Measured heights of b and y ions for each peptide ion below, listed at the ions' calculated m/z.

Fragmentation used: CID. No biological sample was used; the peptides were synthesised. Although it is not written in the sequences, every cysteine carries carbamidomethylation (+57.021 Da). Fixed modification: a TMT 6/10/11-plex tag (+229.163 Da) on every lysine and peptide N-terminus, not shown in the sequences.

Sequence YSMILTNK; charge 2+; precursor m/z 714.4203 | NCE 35
376.276 = 31 = y1
393.234 = 42 = b1
480.266 = 49 = b2
490.319 = 39 = y2
591.366 = 95 = y3
611.306 = 100 = b3
704.450 = 80 = y4
724.390 = 73 = b4
817.534 = 62 = y5
837.474 = 78 = b5
938.522 = 31 = b6
948.575 = 40 = y6
1035.607 = 93 = y7
1052.565 = 17 = b7

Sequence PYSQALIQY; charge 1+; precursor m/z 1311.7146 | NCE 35
490.286 = 4 = b2
577.318 = 5 = b3
705.377 = 19 = b4
776.414 = 39 = b5
889.498 = 85 = b6
985.499 = 1 = y8
1002.582 = 100 = b7
1130.641 = 77 = b8

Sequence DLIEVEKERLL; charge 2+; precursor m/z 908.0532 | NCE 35
345.197 = 24 = b1
401.287 = 7 = y3
444.297 = 3 = y5 2+
458.281 = 19 = b2
530.330 = 4 = y4
558.353 = 7 = y7 2+
571.365 = 18 = b3
622.874 = 2 = y8 2+
643.392 = 4 = b7 2+
679.416 = 12 = y9 2+
700.408 = 29 = b4
707.913 = 9 = b8 2+
735.958 = 100 = y10 2+
785.964 = 51 = b9 2+
799.476 = 14 = b5
842.506 = 35 = b10 2+
887.588 = 32 = y5
928.519 = 14 = b6
1016.630 = 12 = y6
1115.699 = 23 = y7
1244.741 = 21 = y8
1285.777 = 3 = b7
1357.825 = 11 = y9
1414.819 = 8 = b8
1470.909 = 11 = y10

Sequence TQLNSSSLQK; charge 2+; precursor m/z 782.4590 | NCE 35
331.218 = 26 = b1
376.276 = 73 = y1
459.276 = 66 = b2
504.334 = 47 = y2
572.361 = 52 = b3
617.418 = 27 = y3
686.403 = 62 = b4
704.450 = 63 = y4
773.435 = 77 = b5
791.482 = 34 = y5
860.468 = 31 = b6
878.514 = 70 = y6
947.500 = 31 = b7
992.557 = 100 = y7
1060.584 = 40 = b8
1105.641 = 58 = y8
1188.642 = 63 = b9
1233.700 = 44 = y9

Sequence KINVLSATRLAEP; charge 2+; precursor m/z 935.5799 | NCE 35
557.373 = 2 = b6 2+
587.428 = 10 = b1
592.892 = 3 = b7 2+
643.416 = 4 = b8 2+
686.383 = 2 = y6
700.512 = 8 = b2
721.466 = 17 = b9 2+
757.420 = 2 = y7
778.008 = 9 = b10 2+
813.527 = 22 = b11 2+
814.555 = 6 = b3
844.452 = 4 = y8
878.048 = 100 = b12 2+
913.624 = 11 = b4
957.536 = 4 = y9
1026.708 = 5 = b5
1056.605 = 3 = y10
1113.740 = 2 = b6
1170.648 = 6 = y11
1184.777 = 2 = b7
1283.732 = 7 = y12
1285.824 = 1 = b8

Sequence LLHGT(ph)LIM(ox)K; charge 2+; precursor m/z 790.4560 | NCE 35
343.254 = 27 = b1
376.276 = 24 = y1
416.220 = 3 = b5 2+
456.338 = 43 = b2
472.762 = 4 = b6 2+
523.311 = 28 = y2
562.790 = 5 = y7 2+
593.397 = 33 = b3
602.822 = 14 = b8 2+
619.333 = 5 = y8 2+
636.395 = 16 = y3
650.419 = 11 = b4
749.479 = 100 = y4
831.433 = 2 = b5
930.493 = 3 = y5
944.517 = 3 = b6
987.515 = 17 = y6
1057.601 = 29 = b7
1124.574 = 24 = y7
1204.636 = 10 = b8
1237.658 = 11 = y8

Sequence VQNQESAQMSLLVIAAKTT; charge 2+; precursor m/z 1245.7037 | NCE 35
457.297 = 5 = b2
571.340 = 8 = b3
578.371 = 11 = y3
649.408 = 27 = y4
699.399 = 16 = b4
720.445 = 32 = y5
752.952 = 3 = y12 2+
828.441 = 35 = b5
831.987 = 3 = y14 2+
833.529 = 46 = y6
915.473 = 24 = b6
932.598 = 27 = y7
986.510 = 24 = b7
1045.682 = 24 = y8
1114.569 = 54 = b8
1135.651 = 100 = b17 2+
1158.766 = 19 = y9
1186.175 = 59 = b18 2+
1332.641 = 14 = b10
1376.838 = 27 = y11
1445.726 = 22 = b11
1504.897 = 22 = y12
1558.810 = 38 = b12
1575.934 = 14 = y13
1657.878 = 35 = b13
1662.966 = 22 = y14
1770.962 = 27 = b14
1792.009 = 11 = y15
1841.999 = 16 = b15
1913.036 = 8 = b16
1920.067 = 3 = y16

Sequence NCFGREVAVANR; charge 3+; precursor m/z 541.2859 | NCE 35
175.119 = 14 = y1
230.137 = 5 = y4 2+
289.162 = 2 = y2
344.213 = 7 = b1
360.199 = 13 = y3
432.721 = 41 = b5 2+
457.762 = 4 = y8 2+
459.267 = 20 = y4
486.273 = 4 = y9 2+
497.242 = 26 = b6 2+
504.244 = 17 = b2
530.305 = 56 = y5
546.777 = 6 = b7 2+
559.807 = 6 = y10 2+
582.295 = 44 = b8 2+
629.373 = 25 = y6
631.829 = 41 = b9 2+
639.822 = 8 = y11 2+
651.312 = 14 = b3
667.348 = 54 = b10 2+
708.334 = 11 = b4
724.369 = 100 = b11 2+
758.416 = 23 = y7
1163.583 = 2 = b8

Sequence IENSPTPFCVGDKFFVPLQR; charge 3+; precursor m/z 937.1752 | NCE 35
343.254 = 7 = b1
416.262 = 2 = y3
472.297 = 10 = b2
513.314 = 33 = y4
586.340 = 9 = b3
612.383 = 9 = y5
632.392 = 100 = y8 2+
673.372 = 16 = b4
689.906 = 5 = y9 2+
718.417 = 8 = y10 2+
759.451 = 7 = y6
767.951 = 5 = y11 2+
770.425 = 2 = b5
847.966 = 3 = y12 2+
871.472 = 20 = b6
906.520 = 22 = y7
921.500 = 3 = y13 2+
952.503 = 5 = b13 2+
968.525 = 1 = b7
970.027 = 21 = y14 2+
1020.551 = 3 = y15 2+
1026.037 = 15 = b14 2+
1069.077 = 23 = y16 2+
1099.571 = 34 = b15 2+
1112.593 = 12 = y17 2+
1115.593 = 2 = b8
1149.106 = 65 = b16 2+
1169.614 = 21 = y18 2+
1197.632 = 2 = b17 2+
1234.136 = 20 = y19 2+
1254.174 = 5 = b18 2+
1263.777 = 9 = y8
1275.624 = 4 = b9
1318.203 = 21 = b19 2+
1374.693 = 5 = b10
1378.804 = 2 = y9
1431.714 = 1 = b11
1435.826 = 5 = y10
1534.894 = 2 = y11
1546.741 = 27 = b12
1694.925 = 2 = y12
1939.046 = 2 = y14